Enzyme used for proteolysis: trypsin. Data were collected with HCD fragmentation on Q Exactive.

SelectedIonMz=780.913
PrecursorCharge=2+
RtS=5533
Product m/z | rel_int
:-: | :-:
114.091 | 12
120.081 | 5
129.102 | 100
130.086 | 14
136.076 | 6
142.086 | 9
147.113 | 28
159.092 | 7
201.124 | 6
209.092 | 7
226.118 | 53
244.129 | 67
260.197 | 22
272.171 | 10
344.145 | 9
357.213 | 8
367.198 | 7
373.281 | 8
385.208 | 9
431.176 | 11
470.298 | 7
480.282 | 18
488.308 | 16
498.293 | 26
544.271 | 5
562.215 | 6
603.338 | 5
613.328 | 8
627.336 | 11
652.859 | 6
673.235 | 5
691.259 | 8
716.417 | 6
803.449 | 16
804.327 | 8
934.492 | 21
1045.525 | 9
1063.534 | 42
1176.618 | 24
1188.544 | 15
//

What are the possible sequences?
(+42.01)-VDKIEMSLDDIIK [99%]

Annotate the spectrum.
114.091 is a1; 129.102 is y1-H2O; 130.086 is y1-NH3; 142.086 is b1; 147.113 is y1; 201.124 is SL internal; 244.129 is DK internal; 260.197 is y2; 344.145 is LDD internal; 357.213 is a3; 367.198 is b3-H2O; 373.281 is y3; 385.208 is b3; 431.176 is SLDD internal; 470.298 is y4-H2O; 480.282 is b4-H2O; 488.308 is y4; 498.293 is b4; 603.338 is y5; 627.336 is b5; 652.859 is y11++; 716.417 is y6; 803.449 is y7; 934.492 is y8; 1045.525 is y9-H2O; 1063.534 is y9; 1176.618 is y10; 1188.544 is b10